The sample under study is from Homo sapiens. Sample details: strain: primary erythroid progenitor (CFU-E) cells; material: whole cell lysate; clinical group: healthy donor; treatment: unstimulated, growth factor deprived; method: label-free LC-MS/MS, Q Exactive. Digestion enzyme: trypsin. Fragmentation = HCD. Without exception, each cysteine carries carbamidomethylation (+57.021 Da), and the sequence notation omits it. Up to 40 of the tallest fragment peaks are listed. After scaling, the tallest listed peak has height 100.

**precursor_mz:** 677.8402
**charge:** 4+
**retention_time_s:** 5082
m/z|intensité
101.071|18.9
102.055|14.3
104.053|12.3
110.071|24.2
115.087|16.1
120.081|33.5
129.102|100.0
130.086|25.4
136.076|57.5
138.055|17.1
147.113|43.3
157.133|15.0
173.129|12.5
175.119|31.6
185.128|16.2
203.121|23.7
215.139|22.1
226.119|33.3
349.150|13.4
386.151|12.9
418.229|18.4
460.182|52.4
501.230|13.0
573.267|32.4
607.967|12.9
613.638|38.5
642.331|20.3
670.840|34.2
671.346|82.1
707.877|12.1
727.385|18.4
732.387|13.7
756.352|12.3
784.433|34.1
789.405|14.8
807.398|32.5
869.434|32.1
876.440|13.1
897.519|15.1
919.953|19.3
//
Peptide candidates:
  ADAKDPASLPQCLGPGCVRPAQPSSK as its M+1 isotope - high
Modifications: only the fixed ones; Species: Homo sapiens; Neutral mass: 2707.332 Da (M+1 peak)
Annotation: 129.10 [y1-H2O], 671.35 [y13^2 13C], 147.11 [y1], 613.64 [y17^3], 670.84 [y13^2], 807.40 [y15^2], 869.43 [b9], 130.09 [y1-NH3], 642.33 [y12^2], 919.95 [y17^2], 101.07 [imm(Q)], 418.23 [y4], 727.39 [y14^2], 501.23 [b5], 386.15 [internal PQC], 756.35 [b8]